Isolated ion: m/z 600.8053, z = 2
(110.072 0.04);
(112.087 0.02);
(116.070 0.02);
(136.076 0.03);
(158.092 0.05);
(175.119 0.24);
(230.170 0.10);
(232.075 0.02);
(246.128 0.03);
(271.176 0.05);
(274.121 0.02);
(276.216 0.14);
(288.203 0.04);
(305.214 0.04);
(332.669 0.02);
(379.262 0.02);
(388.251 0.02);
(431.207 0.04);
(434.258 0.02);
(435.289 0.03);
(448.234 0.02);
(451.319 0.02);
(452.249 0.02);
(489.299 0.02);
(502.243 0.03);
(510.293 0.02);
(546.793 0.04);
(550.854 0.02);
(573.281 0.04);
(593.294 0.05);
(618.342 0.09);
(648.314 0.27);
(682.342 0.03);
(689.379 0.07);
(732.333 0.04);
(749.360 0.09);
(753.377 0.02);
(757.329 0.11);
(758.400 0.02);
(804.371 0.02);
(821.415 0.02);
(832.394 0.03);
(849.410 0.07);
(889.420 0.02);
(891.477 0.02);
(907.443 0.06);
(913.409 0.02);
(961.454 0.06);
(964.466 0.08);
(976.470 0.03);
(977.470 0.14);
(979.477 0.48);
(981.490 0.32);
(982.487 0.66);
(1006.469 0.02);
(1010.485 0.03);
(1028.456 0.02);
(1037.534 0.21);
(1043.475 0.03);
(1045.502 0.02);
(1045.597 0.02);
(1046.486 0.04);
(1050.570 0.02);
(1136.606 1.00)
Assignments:
175.119: y1
288.203: y2
448.234: y3
648.314: y5
749.360: y6
452.249: b1
682.342: b3
753.377: b4
913.409: b5
158.092: y1-NH3
271.176: y2-NH3
431.207: y3-NH3
502.243: y4-NH3
732.333: y6-NH3
489.299: b2-CH4SO
618.342: b3-CH4SO
689.379: b4-CH4SO
849.410: b5-CH4SO
112.087: imm(R-NH3)
305.214: tag ion
Top hit: (tmtpro)-M(ox)TEAC(cam)IR (almost certain, 99%)
Monoisotopic mass: 1199.5963 Da; Error: -0.2 ppm; Intensity explained: 23%; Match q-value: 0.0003; Protein: Nuclear factor NF-kappa-B p105 subunit (NFKB1, P19838); Position in protein: 157-163; Measured neutral mass: 1199.596 Da

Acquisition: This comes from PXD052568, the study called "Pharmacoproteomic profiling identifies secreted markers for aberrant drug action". The specimen is from Homo sapiens. Secretome or cell samples prepared by SP3 with trypsin/LysC digestion, TMT or TMTpro labelling, and high-pH reversed-phase fractionation. Nano-LC C18 (50 cm) separation, data-dependent HCD on Q Exactive or Orbitrap Fusion Lumos. The sample was digested using trypsin.